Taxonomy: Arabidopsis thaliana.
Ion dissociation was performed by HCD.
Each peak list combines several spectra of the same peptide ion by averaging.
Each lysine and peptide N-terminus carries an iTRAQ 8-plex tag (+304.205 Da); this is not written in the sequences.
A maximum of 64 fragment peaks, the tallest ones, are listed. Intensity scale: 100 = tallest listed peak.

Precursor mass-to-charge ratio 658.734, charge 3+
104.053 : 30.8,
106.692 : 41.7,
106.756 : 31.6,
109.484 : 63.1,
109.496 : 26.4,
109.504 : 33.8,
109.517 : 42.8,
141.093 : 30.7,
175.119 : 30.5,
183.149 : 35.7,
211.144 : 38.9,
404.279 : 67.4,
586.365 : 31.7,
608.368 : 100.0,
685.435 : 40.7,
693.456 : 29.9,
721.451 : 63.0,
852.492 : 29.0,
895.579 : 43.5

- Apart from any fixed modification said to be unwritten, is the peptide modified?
  No, there is none to report.

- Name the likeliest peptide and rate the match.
  - VFGLMINPLVLQGIR | 99%

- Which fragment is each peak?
  104.053 is imm. M | 175.119 is y1 | 183.149 is internal PL-CO | 211.144 is internal PL | 404.279 is b1 | 586.365 is y5 | 608.368 is b3 | 685.435 is y6 | 693.456 is a4 | 721.451 is b4 | 852.492 is b5

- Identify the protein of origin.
  Pyruvate, phosphate dikinase regulatory protein 1, chloroplastic (RP1, O49562), residues 312 to 326.

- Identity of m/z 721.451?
  The identity of the m/z 721.451 peak is b4: the first 4 residues (VFGL), charge 1+.

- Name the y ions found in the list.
  y1, y5 and y6.